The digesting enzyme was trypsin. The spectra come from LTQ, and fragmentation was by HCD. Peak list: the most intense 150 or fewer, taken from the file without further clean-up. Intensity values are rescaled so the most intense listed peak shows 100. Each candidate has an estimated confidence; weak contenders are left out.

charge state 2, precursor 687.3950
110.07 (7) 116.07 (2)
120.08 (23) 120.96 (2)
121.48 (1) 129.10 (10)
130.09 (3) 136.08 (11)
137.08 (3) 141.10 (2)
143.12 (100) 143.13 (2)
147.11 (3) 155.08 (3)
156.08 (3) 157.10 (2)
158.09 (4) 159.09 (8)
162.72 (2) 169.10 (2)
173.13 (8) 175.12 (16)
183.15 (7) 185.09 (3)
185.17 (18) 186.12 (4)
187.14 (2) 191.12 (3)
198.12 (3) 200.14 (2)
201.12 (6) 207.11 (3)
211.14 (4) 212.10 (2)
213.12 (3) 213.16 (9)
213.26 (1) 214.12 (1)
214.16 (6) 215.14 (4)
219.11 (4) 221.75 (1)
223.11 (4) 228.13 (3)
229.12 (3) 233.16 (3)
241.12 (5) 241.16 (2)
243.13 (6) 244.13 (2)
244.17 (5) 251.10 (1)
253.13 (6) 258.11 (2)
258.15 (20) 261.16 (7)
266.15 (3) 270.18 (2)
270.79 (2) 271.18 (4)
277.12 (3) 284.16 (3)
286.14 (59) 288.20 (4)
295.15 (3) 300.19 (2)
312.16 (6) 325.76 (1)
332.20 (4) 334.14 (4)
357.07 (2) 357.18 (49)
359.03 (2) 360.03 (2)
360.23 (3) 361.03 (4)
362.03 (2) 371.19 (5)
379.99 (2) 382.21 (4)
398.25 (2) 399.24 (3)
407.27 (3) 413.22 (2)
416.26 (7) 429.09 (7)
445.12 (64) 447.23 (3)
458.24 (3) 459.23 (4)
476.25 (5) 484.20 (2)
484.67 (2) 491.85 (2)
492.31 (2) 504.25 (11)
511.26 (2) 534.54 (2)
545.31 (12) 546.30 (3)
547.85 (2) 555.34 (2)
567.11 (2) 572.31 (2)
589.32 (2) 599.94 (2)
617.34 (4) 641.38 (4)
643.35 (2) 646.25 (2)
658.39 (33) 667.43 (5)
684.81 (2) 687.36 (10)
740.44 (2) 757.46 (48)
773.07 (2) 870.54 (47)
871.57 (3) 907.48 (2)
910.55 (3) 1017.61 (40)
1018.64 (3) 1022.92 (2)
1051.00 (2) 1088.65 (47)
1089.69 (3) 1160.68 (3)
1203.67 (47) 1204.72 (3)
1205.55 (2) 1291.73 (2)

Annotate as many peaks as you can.
y1 +R (175.12), y2 +L (288.20), y3 +Q (416.26), y4 +E (545.31), y5 +L (658.39), y6 +V (757.46), y7 +L (870.54), y8 +F (1017.61), y9 +A (1088.65), y10 +D (1203.67), b2 +[+57.0215]-LD (286.14), b3 +A (357.18), b4 +F (504.25), y1-NH3 (158.09), y2-NH3 (271.18), y3-NH3 (399.24), y6-NH3 (740.44), a1 (143.12), a2 (258.15), a4 (476.25), internal LV-CO (185.17), internal AF-CO (191.12), internal LV (213.16), internal LE-CO (215.14), internal AF (219.11), internal FL-CO (233.16), internal LE (243.13), internal EQ (258.11), internal FL (261.16), internal AFL (332.20), internal DAF (334.14), internal FLV (360.23), internal LEQ (371.19), imm. F (120.08)

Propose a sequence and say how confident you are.
[+57.0215]-LDAFLVLEQLR
Confidence: 85%
Alternatives: none found

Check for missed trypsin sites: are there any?
Zero.